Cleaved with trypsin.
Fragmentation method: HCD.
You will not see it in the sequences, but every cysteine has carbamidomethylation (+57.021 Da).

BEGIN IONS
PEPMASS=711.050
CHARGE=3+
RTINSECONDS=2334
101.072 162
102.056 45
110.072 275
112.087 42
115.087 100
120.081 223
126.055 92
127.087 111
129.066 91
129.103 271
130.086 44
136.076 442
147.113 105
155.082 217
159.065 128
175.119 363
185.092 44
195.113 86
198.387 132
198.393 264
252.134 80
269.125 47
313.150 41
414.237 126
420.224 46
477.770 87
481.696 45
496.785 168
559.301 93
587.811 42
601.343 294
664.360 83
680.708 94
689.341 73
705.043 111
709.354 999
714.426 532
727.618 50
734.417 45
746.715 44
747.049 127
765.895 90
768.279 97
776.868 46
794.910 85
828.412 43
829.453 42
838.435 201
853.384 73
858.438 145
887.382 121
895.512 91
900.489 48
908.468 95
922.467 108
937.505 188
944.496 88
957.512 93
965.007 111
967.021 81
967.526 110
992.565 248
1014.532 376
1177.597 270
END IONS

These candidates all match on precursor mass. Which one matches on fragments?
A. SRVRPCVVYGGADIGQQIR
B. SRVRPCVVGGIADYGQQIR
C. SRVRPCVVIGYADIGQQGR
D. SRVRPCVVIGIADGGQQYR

A - SRVRPCVVYGGADIGQQIR. Matching the b and y ions to the spectrum gives 16 for A, 8 for B, 4 for C and 4 for D.

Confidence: 0.99
Interpreted peaks: 101.072 imm(Q), 112.087 imm(R-NH3), 129.066 int(GA), 136.076 imm(Y), 175.119 y(1), 477.770 b(8)^2, 559.301 b(9)^2, 587.811 b(10)^2, 601.343 y(5), 705.043 precursor-H2O^3, 709.354 b(13)^2, 714.426 y(6), 765.895 b(14)^2, 829.453 y(7), 838.435 b(7)-NH3, 858.438 b(16)^2, 900.489 y(8), 922.467 b(17)^2, 937.505 b(8)-NH3, 944.496 y(17)^2, 957.512 y(9), 1014.532 y(10), 1177.597 y(11)